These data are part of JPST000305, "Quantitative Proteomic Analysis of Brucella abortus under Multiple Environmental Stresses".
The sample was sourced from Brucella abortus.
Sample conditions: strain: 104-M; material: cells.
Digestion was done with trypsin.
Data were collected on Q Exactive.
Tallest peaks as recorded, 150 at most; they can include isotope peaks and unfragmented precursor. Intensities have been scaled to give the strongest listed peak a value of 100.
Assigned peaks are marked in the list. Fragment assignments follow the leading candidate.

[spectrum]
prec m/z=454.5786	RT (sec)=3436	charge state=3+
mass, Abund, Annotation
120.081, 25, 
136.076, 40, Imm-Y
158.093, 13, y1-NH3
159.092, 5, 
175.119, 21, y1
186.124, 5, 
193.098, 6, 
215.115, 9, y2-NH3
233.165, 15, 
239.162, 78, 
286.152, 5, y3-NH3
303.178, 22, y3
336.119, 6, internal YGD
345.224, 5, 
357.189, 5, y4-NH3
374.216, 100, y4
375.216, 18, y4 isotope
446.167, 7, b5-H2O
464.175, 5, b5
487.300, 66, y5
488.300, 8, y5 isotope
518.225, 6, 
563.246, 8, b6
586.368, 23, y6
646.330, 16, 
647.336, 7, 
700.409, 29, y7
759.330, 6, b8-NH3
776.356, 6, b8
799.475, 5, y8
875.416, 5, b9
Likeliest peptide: AGYGDVVNVLAAGR (confidence 99%)
Formula: C59H96N18O19 | Calculated monoisotopic mass: 1360.7099 Da | Precursor error: +3.0 ppm | Intensity explained: 71% | Bond coverage: 8 of 13 | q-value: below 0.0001 | Protein: ATP-dependent helicase (BruAb1_1754, Q57BB2) | Neutral mass: 1360.714 Da | Stretches of unproven order: A1-D5, A12-G13